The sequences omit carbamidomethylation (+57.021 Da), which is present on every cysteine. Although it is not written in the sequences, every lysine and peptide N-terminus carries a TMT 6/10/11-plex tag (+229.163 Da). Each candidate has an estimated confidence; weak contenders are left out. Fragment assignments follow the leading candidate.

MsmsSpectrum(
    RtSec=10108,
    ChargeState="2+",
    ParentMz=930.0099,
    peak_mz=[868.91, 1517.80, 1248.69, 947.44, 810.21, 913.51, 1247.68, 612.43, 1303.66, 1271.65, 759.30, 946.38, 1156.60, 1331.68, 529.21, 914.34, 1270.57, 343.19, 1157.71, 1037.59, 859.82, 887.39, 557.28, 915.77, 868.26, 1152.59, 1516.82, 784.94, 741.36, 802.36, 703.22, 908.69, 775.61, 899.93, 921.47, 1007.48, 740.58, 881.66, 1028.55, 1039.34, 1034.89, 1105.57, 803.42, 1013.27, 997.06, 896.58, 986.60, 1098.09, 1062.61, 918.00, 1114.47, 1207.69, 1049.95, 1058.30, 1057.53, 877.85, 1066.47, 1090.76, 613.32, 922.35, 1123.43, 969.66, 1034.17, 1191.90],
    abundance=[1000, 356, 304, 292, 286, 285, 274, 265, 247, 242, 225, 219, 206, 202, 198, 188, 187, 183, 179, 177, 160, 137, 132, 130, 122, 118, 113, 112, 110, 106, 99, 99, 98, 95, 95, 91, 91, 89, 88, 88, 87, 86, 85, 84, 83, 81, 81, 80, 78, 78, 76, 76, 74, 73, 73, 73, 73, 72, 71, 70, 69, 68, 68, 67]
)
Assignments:
ion	m/z
y7	703.22
y9	913.51
y11	1057.53
b5	802.36
b7	946.38
b9	1156.60
b10	1270.57
y9 isotope	914.34
b9 isotope	1157.71
Assignment: VLTQMGSPLNPISSVS (strong, 90%)
Elemental formula: C78[13C]4H140N19[15N]O26S | Theoretical neutral mass: 1858.0073 Da | Mass error: -1.1 ppm | Explained intensity: 16% | Bonds covered: 4 of 15 | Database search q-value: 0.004 | Residues whose order the peaks leave open: V1-M5, G6-S7, P8-L9, P11-S16

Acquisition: Material from Homo sapiens was analysed. Digestion was done with trypsin. Fragment spectra were generated by CID and measured on Orbitrap Fusion. Low-resolution MS/MS; allow 0.5 m/z on fragment masses.